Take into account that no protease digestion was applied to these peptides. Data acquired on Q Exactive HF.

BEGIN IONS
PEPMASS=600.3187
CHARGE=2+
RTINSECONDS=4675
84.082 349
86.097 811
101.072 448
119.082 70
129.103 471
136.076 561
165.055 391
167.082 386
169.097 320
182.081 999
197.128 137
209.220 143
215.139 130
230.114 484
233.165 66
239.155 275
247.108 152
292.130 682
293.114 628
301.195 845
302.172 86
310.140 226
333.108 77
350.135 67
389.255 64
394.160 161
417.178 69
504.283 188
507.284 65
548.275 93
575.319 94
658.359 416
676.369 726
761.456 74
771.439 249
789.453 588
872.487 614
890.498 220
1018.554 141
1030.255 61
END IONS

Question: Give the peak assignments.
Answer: 182.081 (y1+) | 310.140 (y2+) | 389.255 (b3+) | 504.283 (b4+) | 575.319 (b5+) | 676.369 (b6+) | 789.453 (b7+) | 890.498 (b8+) | 1018.554 (b9+) | 292.130 (y2-H2O+) | 293.114 (y2-NH3+) | 394.160 (y3-NH3+) | 658.359 (b6-H2O+) | 771.439 (b7-H2O+) | 872.487 (b8-H2O+) | 761.456 (a7+) | 197.128 (TL-H2O internal) | 215.139 (TL internal) | 230.114 (TQ internal) | 84.082 (K-NH3 immonium) | 86.097 (L/I immonium) | 101.072 (Q immonium) | 136.076 (Y immonium)

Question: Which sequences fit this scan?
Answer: KLFDATLTQY
Confidence: 99%

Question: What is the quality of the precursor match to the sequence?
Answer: Taking 600.3190 as the calculated m/z, the error equals -0.5 ppm.

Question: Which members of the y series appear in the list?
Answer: y1 and y2.